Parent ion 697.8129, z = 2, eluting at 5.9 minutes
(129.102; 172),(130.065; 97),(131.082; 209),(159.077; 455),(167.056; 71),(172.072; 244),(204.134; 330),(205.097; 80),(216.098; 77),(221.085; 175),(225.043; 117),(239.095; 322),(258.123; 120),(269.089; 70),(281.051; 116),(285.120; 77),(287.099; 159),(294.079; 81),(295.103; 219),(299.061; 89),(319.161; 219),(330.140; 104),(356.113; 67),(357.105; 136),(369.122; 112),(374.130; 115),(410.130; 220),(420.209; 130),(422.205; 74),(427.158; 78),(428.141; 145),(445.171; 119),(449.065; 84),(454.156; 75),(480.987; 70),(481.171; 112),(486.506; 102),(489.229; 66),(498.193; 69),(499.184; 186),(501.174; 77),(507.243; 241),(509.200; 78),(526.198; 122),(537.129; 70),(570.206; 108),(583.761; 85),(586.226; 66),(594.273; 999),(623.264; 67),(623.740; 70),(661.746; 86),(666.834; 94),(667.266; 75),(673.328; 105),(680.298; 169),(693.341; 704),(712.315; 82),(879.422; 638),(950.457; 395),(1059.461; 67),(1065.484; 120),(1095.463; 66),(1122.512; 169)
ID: ASNGDAWVSSTDGK
ID confidence: 0.99
Alternatives: none
Elemental formula: C57H87N17O24
Calculated mass: 1393.6110 Da
Error: +0.2 ppm
Cleavages seen: 11 of 13
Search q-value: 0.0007
Species: Drosophila melanogaster
Neutral mass: 1393.611 Da
Fragment assignments: 204.134 y2 | 319.161 y3 | 420.209 y4 | 507.243 y5 | 594.273 y6 | 693.341 y7 | 879.422 y8 | 950.457 y9 | 1065.484 y10 | 1122.512 y11 | 159.077 b2 | 330.140 b4 | 445.171 b5 | 129.102 y1-H2O | 489.229 y5-H2O | 427.158 b5-H2O | 428.141 b5-NH3 | 498.193 b6-H2O | 131.082 a2 | 172.072 internal-NG | 258.123 internal-AW | 287.099 internal-NGD | 374.130 internal-SNGD

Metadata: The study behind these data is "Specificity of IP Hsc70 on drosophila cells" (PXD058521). In terms of species, the sample is from Drosophila melanogaster. Conditions of this sample: material: cells. Proteins were proteolysed with trypsin. Instrument used: Q Exactive HF. Fragmentation used: HCD.